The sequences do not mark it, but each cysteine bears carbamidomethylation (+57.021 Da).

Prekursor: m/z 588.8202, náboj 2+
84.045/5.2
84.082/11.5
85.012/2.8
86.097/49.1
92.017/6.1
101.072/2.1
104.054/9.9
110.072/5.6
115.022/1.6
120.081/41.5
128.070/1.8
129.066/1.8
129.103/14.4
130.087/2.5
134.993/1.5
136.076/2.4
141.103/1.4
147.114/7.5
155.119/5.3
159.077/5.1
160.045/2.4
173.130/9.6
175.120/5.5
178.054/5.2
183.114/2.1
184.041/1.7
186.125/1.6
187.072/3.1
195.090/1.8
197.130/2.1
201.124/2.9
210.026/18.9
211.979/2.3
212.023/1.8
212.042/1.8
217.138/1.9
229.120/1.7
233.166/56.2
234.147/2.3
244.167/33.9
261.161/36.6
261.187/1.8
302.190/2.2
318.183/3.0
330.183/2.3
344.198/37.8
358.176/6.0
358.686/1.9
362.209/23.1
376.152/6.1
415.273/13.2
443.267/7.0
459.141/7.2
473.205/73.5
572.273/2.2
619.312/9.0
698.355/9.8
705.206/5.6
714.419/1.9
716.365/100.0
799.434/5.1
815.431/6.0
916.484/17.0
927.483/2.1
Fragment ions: {"147.114": "y1", "244.167": "y2", "619.312": "y5", "716.365": "y6", "358.686": "y6++", "815.431": "y7", "916.484": "y8", "261.161": "b2", "362.209": "b3", "129.103": "y1-H2O", "130.087": "y1-NH3", "698.355": "y6-H2O", "344.198": "b3-H2O", "443.267": "b4-H2O", "233.166": "a2", "173.130": "int(TV-CO)", "183.114": "int(TV-H2O)", "197.130": "int(VP)", "201.124": "int(TV)", "358.176": "int(PPY)", "376.152": "int(PYD)", "473.205": "int(PPYD)", "84.082": "Imm-K-NH3", "86.097": "Imm-L/I", "120.081": "Imm-F", "136.076": "Imm-Y"}
Match: LFTVPPYDPK
Conf.: 0.99
Modifications: none | Chemical formula: C58H85N11O15 | Theoretical neutral mass: 1175.6227 Da | Precursor mass error: +2.7 ppm | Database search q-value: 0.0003 | Observed mass: 1175.626 Da

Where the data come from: Digested with trypsin. MS/MS acquired on Q Exactive.